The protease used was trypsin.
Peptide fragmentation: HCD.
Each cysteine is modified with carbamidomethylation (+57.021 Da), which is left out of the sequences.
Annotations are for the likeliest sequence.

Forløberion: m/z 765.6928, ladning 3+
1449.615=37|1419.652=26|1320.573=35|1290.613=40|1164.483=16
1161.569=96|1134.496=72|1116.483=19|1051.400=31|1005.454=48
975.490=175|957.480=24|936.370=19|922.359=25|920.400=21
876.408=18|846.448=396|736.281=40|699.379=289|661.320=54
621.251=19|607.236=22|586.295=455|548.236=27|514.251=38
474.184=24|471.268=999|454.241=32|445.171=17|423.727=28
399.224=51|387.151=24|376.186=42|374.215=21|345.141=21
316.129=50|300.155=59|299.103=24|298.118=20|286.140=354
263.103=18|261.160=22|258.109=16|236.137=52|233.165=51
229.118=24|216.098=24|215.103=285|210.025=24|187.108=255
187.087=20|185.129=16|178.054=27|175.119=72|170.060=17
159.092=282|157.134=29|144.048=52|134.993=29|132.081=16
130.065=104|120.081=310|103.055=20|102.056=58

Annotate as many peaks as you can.
471.268: y4+
586.295: y5+
846.448: y7+
286.140: b3+
120.081: immonium F
699.379: y6+
215.103: b2+
159.092: immonium W
187.108: a2+
975.490: y8+
1161.569: y9+
175.119: y1+
1134.496: b10+
300.155: AID internal
102.056: immonium E
661.320: b6+
236.137: y4++
399.224: b4+
233.165: FL-CO internal
316.129: EW internal
1005.454: b9+
376.186: IDF internal
1290.613: y10+
514.251: b5+
1449.615: b12+
1320.573: b11+
454.241: y4-NH3+
157.134: AI-CO internal
423.727: y7++
1419.652: y11+
387.151: QEE internal
957.480: y8-H2O+
229.118: ID internal
216.098: SQ internal
474.184: SQEE internal
261.160: FL internal
345.141: SQE internal
374.215: y3+
298.118: EW-H2O internal
1116.483: b10-H2O+
876.408: b8+
263.103: DF internal
445.171: EEW internal
185.129: AI internal
258.109: QE internal

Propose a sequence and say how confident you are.
DVAIDFSQEEWEFLDPAQR
Reliability: secure

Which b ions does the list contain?
b2, b3, b4, b5, b6, b8, b9, b10, b11 and b12.

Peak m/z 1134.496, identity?
m/z: 1134.496 | Ion: b10+ | Description: the first 10 residues (DVAIDFSQEE), charge 1+